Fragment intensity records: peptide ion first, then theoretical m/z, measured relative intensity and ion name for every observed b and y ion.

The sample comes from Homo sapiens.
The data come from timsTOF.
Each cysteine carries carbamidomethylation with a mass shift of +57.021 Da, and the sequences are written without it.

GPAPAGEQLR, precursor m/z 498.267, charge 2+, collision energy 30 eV
416.262 42 = y3;
545.304 24 = y4;
580.273 34 = b7;
602.326 76 = y5;
673.363 100 = y6;
770.416 100 = y7;
841.453 78 = y8

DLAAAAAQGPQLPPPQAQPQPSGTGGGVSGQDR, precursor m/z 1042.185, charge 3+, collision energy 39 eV
371.193 45 = b4;
442.230 16 = b5;
513.267 22 = b6;
562.258 30 = y5;
584.304 36 = b7;
661.326 38 = y6;
700.332 58 = y15(2+);
764.361 40 = y16(2+);
994.495 17 = b11;
1009.488 47 = y21(2+);
1107.579 11 = b12;
1178.586 31 = y24(2+);
1207.096 100 = y25(2+);
1399.656 21 = y15

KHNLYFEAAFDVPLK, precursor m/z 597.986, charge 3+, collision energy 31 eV
357.250 37 = y3;
571.345 80 = y5;
650.335 68 = y11(2+);
656.352 96 = b5;
718.413 100 = y6;
932.462 34 = b7

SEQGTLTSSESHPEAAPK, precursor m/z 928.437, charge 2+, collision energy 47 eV
244.166 100 = y2;
315.203 38 = y3;
612.335 81 = y6;
616.294 50 = b6;
717.341 31 = b7;
749.394 35 = y7;
836.426 14 = y8;
1052.501 29 = y10;
1244.539 18 = b12

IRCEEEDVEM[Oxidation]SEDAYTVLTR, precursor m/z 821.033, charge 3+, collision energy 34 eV
276.167 68 = y2;
389.251 86 = y3;
466.693 100 = b7(2+);
488.319 70 = y4;
534.272 72 = y9(2+);
580.748 72 = b9(2+);
589.367 83 = y5;
651.306 42 = y11(2+);
654.266 52 = b10(2+);
688.308 55 = b5;
697.782 52 = b11(2+);
715.827 54 = y12(2+);
752.430 60 = y6;
762.303 41 = b12(2+);
765.361 63 = y13(2+);
817.351 52 = b6;
819.817 53 = b13(2+);
823.467 51 = y7;
855.335 38 = b14(2+);
887.396 13 = y15(2+);
932.378 48 = b7;
936.867 54 = b15(2+);
938.494 59 = y8;
987.391 50 = b16(2+);
1031.446 15 = b8;
1036.925 20 = b17(2+);
1067.537 19 = y9;
1093.467 31 = b18(2+);
1154.569 21 = y10;
1160.489 31 = b9;
1301.604 12 = y11;
1307.524 15 = b10

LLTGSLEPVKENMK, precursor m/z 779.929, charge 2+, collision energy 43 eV
278.153 100 = y2;
328.223 53 = b3;
392.196 31 = y3;
521.239 52 = y4;
649.334 69 = y5;
714.403 82 = b7;
845.455 43 = y7;
974.498 36 = y8;
1087.582 36 = y9;
1174.614 18 = y10;
1332.683 38 = y12

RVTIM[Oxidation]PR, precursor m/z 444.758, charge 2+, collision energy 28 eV
357.224 13 = b3;
419.207 16 = y3;
470.309 38 = b4;
532.291 32 = y4;
617.344 100 = b5;
633.339 20 = y5;
732.407 10 = y6

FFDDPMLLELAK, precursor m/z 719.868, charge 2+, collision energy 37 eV
218.150 15 = y2;
295.144 57 = b2;
331.234 26 = y3;
410.171 49 = b3;
460.277 43 = y4;
525.198 29 = b4;
573.361 64 = y5;
622.251 17 = b5;
686.445 57 = y6;
753.291 5 = b6;
817.485 44 = y7;
866.375 6 = b7;
914.538 100 = y8;
979.459 24 = b8;
1029.565 53 = y9;
1108.502 22 = b9;
1144.592 59 = y10;
1291.660 20 = y11;
1292.623 18 = b11

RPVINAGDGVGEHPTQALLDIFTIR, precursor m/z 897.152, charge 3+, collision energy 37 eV
389.251 57 = y3;
536.319 68 = y4;
649.403 77 = y5;
651.831 89 = b13(2+);
694.401 32 = y12(2+);
700.357 30 = b14(2+);
762.930 75 = y13(2+);
764.430 100 = y6;
814.911 54 = b16(2+);
880.464 57 = b9;
934.007 35 = y17(2+);
990.598 37 = y8;
1021.027 39 = b20(2+);
1151.103 11 = b22(2+)

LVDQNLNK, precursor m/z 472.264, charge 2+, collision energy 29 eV
261.156 18 = y2;
328.187 13 = b3;
374.240 28 = y3;
488.283 18 = y4;
570.288 19 = b5;
616.341 31 = y5;
683.372 28 = b6;
731.368 100 = y6;
830.437 55 = y7

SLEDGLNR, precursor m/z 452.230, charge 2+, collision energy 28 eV
289.162 31 = y2;
402.246 14 = y3;
459.267 55 = y4;
574.294 34 = y5;
703.337 100 = y6;
729.341 16 = b7;
816.421 30 = y7